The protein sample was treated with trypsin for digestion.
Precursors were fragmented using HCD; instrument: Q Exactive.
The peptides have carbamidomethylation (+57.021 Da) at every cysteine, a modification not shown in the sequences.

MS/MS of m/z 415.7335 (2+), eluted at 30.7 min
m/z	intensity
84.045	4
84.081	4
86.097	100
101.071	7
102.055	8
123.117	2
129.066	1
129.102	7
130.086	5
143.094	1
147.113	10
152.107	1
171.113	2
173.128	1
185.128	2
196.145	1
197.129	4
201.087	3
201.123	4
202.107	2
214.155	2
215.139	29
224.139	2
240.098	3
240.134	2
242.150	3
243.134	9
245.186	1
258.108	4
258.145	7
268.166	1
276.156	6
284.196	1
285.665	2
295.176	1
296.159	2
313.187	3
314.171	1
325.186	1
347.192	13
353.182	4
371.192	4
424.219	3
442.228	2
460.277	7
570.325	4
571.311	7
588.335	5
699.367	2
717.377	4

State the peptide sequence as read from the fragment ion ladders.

Precursor neutral mass is 829.452 Da (m/z 415.7335, charge state 2+).

y series, read from the C-terminus, starting from water plus a proton (19.018):
y1 147.113: +128.095 = K
y2 276.156: +129.043 = E
y3 347.192: +71.036 = A
y4 460.277: +113.085 = L/I
y5 588.335: +128.058 = Q
y6 717.377: +129.042 = E
Delta mass, final y ion to intact peptide (MH+): 113.08 = L/I

The b series is read from the N-terminus and starts from a proton (1.007):
b2 243.134: +242.127 = a mass that would fit E + L/I, or K + N
b3 371.192: +128.058 = Q

The matching peptide is LEQLAEK; 829.455 Da is its calculated mass. The masses do not tell L from I, so that choice is not read from the ladders.

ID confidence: 0.99
Fragment assignments:
84.045,imm E-H2O
84.081,imm K-NH3
86.097,imm L/I
101.071,imm Q
102.055,imm E
129.102,y1-H2O
130.086,y1-NH3
147.113,y1
185.128,int(LA)
201.087,int(AE)
214.155,int(QL-CO)
215.139,a2
240.098,int(EQ-H2O)
242.150,int(QL)
243.134,b2
258.108,int(EQ)
258.145,y2-H2O
276.156,y2
285.665,y5-H2O²⁺
296.159,int(LAE-H2O)
313.187,int(QLA)
314.171,int(LAE)
347.192,y3
353.182,b3-H2O
371.192,b3
442.228,int(EQLA)
460.277,y4
570.325,y5-H2O
571.311,y5-NH3
588.335,y5
699.367,y6-H2O
717.377,y6